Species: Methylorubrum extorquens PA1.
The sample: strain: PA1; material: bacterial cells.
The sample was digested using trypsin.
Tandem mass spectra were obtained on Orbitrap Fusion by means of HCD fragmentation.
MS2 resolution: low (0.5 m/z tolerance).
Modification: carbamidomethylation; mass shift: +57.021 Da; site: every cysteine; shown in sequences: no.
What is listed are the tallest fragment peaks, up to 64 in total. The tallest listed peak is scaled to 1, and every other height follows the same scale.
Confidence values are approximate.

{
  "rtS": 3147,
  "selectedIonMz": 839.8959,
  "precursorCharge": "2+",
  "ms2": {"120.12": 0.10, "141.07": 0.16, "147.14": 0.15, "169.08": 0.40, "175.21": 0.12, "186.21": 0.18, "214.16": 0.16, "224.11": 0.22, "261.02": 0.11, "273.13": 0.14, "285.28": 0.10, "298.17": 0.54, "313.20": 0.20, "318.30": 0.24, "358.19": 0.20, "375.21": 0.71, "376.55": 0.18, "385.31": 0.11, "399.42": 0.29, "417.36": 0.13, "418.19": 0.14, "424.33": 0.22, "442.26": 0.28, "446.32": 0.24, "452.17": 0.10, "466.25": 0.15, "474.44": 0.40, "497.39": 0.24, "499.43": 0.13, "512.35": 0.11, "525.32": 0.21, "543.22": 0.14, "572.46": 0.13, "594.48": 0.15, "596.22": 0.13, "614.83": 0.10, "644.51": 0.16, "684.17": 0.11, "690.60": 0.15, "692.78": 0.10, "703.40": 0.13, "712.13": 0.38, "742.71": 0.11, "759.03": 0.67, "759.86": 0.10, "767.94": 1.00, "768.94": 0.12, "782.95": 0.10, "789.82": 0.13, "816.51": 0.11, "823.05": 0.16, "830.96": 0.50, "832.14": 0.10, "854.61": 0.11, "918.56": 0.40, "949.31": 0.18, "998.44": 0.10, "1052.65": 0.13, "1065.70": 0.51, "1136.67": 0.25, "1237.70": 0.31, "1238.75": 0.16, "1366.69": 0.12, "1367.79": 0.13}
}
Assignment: GSPAETAFCNGLVNNK 0.99
Modifications: only the fixed ones | Theoretical neutral mass: 1677.7781 Da | Precursor error: -0.5 ppm | Bonds covered: 10 of 15 | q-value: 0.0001 | From protein: 5,6,7,8-tetrahydromethanopterin hydro-lyase (Mchl_2169, B7KXE2) | Species: Methylorubrum extorquens | Precursor neutral mass: 1677.777 Da | Stretches of unproven order: G1-S2, P3-A4, C9-N10, G11-L12
Assignments: imm(F) 120.12 | y1 147.14 | a3 214.16 | b3-H2O 224.11 | a4 285.28 | b4 313.20 | y3 375.21 | b5-H2O 424.33 | b5 442.26 | y4 474.44 | b6-H2O 525.32 | b6 543.22 | y6 644.51 | y12 2+ 684.17 | y14-H2O 2+ 759.03 | y14 2+ 767.94 | p-H2O 2+ 830.96 | y8 918.56 | y9 1065.70 | y10 1136.67 | y11 1237.70 | y11 13C 1238.75 | y12 1366.69 | y12 13C 1367.79